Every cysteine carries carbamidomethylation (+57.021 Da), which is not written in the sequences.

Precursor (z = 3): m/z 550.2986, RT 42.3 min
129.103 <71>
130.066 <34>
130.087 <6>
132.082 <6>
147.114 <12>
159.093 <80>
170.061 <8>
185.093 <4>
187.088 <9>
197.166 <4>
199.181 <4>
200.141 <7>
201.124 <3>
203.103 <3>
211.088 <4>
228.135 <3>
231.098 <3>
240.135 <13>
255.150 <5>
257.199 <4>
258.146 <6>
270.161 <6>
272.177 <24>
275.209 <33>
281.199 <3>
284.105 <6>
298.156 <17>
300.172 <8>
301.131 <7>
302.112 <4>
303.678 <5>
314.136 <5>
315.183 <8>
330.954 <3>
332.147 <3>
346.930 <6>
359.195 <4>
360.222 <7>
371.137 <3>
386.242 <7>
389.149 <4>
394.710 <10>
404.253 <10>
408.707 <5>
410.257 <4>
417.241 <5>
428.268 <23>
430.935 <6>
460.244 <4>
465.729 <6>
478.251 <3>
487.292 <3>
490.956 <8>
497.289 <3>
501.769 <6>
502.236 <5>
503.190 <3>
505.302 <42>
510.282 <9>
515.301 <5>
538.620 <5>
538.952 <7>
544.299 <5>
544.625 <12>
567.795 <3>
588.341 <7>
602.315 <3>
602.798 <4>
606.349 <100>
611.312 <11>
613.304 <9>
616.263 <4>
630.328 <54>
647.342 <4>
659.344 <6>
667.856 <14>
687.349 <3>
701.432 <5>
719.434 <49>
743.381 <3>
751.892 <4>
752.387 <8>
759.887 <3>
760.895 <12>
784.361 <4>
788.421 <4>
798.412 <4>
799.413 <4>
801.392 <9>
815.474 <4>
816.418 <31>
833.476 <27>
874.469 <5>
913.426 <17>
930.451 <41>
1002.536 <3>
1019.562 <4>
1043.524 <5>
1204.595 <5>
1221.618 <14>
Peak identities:
- 606.35: y5
- 159.09: imm W
- 129.10: y1-H2O
- 630.33: b5
- 719.43: y6
- 505.30: y4
- 930.45: b7
- 275.21: y2
- 833.48: y7
- 272.18: internal WI-CO
- 428.27: b3
- 298.16: b2-NH3
- 913.43: b7-NH3
- 1221.62: y10
- 667.86: y11^2+
- 240.14: internal EK-H2O
- 544.63: precursor-NH3^3+
- 760.90: y12^2+
- 147.11: y1
- 611.31: y10^2+
- 404.25: y3
- 613.30: b5-NH3
- 510.28: y8^2+
- 752.39: y12-NH3^2+
- 300.17: internal WI
- 315.18: b2
- 386.24: y3-H2O
- 588.34: y5-H2O
- 200.14: internal NL-CO
- 360.22: y6^2+
- 301.13: internal WN
- 258.15: internal EK
- 501.77: y8-NH3^2+
- 130.09: y1-NH3
- 659.34: y11-NH3^2+
- 465.73: b7^2+
- 515.30: b4
- 502.24: internal WISD
- 417.24: y7^2+
- 314.14: internal TTE-H2O
- 303.68: y5^2+
- 1204.60: y10-NH3
- 544.30: precursor-H2O^3+
- 408.71: b6^2+
- 389.15: internal SDW
- 257.20: y2-H2O
- 185.09: internal TT-H2O
- 410.26: b3-H2O
- 751.89: b12^2+
- 359.20: internal TEK
- 815.47: y7-H2O
- 460.24: internal TTEK
- 1019.56: y8
- 602.80: y10-NH3^2+
- 503.19: internal SDWN
- 487.29: y4-H2O
- 497.29: b4-H2O
- 371.14: internal SDW-H2O
- 201.12: internal IS
- 1002.54: y8-NH3
- 743.38: b12-NH3^2+
- 228.14: internal NL
- 203.10: internal TT
- 332.15: internal TTE
- 567.80: y9^2+
- 231.10: internal TE
Leading candidate: KWISDWNLTTEKK
Confidence: 99%
Alternative assignments: none
Modifications: none
Monoisotopic mass: 1647.8621 Da
Precursor error: +7.2 ppm
Measured neutral mass: 1647.874 Da

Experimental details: The origin of the sample is Homo sapiens. Proteins were subjected to digestion with trypsin. Which fragmentation method? HCD.